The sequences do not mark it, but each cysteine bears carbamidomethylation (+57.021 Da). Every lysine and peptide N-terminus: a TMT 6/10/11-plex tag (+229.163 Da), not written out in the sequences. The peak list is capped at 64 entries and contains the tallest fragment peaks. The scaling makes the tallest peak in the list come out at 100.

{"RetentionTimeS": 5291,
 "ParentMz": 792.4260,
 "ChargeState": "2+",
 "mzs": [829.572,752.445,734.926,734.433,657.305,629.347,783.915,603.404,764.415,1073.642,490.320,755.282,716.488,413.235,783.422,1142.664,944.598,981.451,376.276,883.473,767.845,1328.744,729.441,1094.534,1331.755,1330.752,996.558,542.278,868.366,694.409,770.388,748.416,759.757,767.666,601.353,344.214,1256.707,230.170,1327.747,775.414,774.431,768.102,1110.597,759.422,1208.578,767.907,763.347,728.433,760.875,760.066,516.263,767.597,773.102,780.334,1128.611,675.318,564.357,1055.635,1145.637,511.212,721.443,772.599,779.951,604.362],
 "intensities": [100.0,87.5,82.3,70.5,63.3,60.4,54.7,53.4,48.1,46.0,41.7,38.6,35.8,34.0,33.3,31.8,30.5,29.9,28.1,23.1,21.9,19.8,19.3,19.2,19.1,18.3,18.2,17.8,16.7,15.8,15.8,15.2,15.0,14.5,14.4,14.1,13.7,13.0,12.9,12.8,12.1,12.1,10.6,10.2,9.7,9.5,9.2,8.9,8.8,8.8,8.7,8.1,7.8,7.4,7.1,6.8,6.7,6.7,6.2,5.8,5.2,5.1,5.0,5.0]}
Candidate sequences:
1. NS[+79.9663]EDLILNK [very high]
Monoisotopic mass: 1582.8373 Da | Backbone bonds with an ion: 8 of 8 | Protein match: Polyadenylate-binding protein-interacting protein 1, putative (PF3D7_1107300, Q8IIS9) | Protein positions: 162-170 | Protein's organism: Plasmodium falciparum | Neutral mass: 1582.837 Da
What each peak is:
ion	m/z
intact tag	230.170
b1	344.214
y1	376.276
b2-H3PO4	413.235
y2	490.320
b2	511.212
b3-H3PO4	542.278
y3	603.404
b4-H3PO4	657.305
y4	716.488
b4	755.282
b5-H3PO4	770.388
prec-H2O^2+	783.422
prec-NH3^2+	783.915
y5	829.572
b5	868.366
b6-H3PO4	883.473
y6	944.598
b6	981.451
b7-H3PO4	996.558
y7-H2O	1055.635
y7	1073.642
b7	1094.534
b8-H3PO4	1110.597
y8-H3PO4	1142.664
b8	1208.578

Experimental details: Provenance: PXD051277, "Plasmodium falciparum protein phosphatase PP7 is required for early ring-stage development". The biological material was derived from Plasmodium falciparum 3D7. Experimental condition: strain: 3D7 DiCre PP7-HA:loxP; material: schizonts (saponin-lysed parasite pellet); medium: RPMI 1640 with Albumax II in human erythrocytes; extract: SMOAC phosphopeptide enrichment, basic reversed-phase fractionation; tmt channels: vehicle (DMSO) vs rapamycin-induced PP7 disruption, 5 each; fraction: fraction 4. Digestion: trypsin. Acquisition: CID on Orbitrap Eclipse.